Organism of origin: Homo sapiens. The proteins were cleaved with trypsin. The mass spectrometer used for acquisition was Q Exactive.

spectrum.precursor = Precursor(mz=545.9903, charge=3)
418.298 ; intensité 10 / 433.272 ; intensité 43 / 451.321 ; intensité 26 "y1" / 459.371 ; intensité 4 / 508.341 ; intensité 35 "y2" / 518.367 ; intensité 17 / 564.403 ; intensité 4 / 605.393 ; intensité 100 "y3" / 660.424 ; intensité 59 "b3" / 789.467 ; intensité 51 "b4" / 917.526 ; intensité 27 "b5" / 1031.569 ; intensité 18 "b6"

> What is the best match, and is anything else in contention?
(+304.21)-ELLEQNPGK(+304.21)
Match confidence: firm, 98%

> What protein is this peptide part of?
TBC1 domain family member 10B (TBC1D10B, Q4KMP7), residues 378 to 386.

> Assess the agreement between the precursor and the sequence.
The deviation from the calculated m/z of 545.9902 is +0.1 ppm.